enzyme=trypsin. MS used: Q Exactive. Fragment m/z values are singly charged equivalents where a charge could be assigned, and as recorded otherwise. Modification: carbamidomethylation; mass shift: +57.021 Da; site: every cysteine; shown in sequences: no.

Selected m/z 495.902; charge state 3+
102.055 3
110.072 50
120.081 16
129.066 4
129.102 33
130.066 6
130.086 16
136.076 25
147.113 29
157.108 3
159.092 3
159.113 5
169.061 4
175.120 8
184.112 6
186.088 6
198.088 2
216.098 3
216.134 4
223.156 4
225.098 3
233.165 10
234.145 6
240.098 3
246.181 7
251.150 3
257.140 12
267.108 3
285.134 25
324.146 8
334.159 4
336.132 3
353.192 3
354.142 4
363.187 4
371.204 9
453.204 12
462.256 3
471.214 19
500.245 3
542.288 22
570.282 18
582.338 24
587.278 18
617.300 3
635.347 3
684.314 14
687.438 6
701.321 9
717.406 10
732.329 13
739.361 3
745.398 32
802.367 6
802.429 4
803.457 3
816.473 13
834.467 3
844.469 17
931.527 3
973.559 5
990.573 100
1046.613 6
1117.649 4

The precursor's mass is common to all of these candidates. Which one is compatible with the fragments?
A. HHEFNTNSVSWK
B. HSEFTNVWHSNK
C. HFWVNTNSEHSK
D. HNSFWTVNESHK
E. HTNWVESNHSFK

The peptide is HFWVNTNSEHSK (C).

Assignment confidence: 0.99
Matched peaks: 102.055 = imm(E), 110.072 = imm(H), 120.081 = imm(F), 129.102 = y1-18, 130.086 = y1-17, 147.113 = y1, 159.092 = imm(W), 216.134 = y2-18, 234.145 = y2, 257.140 = a2, 285.134 = b2, 336.132 = int. SEH-18, 353.192 = y3-18, 354.142 = int. SEH, 371.204 = y3, 453.204 = b3-18, 471.214 = b3, 500.245 = y4, 542.288 = a4, 570.282 = b4, 587.278 = y5, 701.321 = y6, 802.367 = y7